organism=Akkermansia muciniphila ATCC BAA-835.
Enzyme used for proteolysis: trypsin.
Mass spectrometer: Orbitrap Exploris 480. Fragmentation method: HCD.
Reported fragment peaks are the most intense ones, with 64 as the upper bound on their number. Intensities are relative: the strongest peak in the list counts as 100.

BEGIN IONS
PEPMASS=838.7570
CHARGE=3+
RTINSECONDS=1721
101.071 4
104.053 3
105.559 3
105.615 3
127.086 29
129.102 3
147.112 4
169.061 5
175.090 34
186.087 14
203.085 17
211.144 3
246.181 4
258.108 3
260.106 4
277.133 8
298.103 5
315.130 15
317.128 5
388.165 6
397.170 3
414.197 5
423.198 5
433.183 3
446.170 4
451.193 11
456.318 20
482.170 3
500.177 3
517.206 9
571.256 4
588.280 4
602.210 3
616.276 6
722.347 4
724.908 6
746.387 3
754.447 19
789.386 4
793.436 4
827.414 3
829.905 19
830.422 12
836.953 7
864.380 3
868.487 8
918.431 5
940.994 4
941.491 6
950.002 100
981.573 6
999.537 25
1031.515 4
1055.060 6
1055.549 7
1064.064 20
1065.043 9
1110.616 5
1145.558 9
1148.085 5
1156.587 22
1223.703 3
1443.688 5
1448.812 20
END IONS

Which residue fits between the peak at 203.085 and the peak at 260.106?
Observed 57.021, residue mass 57.021, matched to glycine (G).

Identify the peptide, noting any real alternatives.
  AMGQEVPESHPQLELNPSNPLVK [very likely, 90%]

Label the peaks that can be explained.
147.112 y1; 246.181 y2; 456.318 y4; 754.447 y7; 868.487 y8; 981.573 y9; 1110.616 y10; 1223.703 y11; 1448.812 y13; 724.908 y13 2+; 793.436 y14 2+; 836.953 y15 2+; 950.002 y17 2+; 999.537 y18 2+; 1064.064 y19 2+; 1156.587 y21 2+; 203.085 b2; 260.106 b3; 388.165 b4; 517.206 b5; 616.276 b6; 129.102 y1-H2O; 940.994 y17-H2O 2+; 941.491 y17-NH3 2+; 1055.060 y19-H2O 2+; 1055.549 y19-NH3 2+; 1148.085 y21-NH3 2+; 500.177 b5-NH3; 175.090 a2; 588.280 a6; 186.087 int. GQ; 211.144 int. PL; 258.108 int. QE; 315.130 int. GQE; 317.128 int. MGQ; 414.197 int. GQEV; 446.170 int. MGQE; 451.193 int. PESH; 101.071 immonium Q; 104.053 immonium M

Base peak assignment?
The identity of the m/z 950.002 peak is y17 2+: the last 17 residues (PESHPQLELNPSNPLVK), charge 2+.

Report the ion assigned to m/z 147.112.
m/z 147.112 is y1: the last residue (K), charge 1+.

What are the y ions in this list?
y1, y2, y4, y7, y8, y9, y10, y11, y13, y14, y15, y17, y18, y19 and y21.

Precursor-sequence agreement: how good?
The deviation from the calculated m/z of 838.7601 is -3.7 ppm.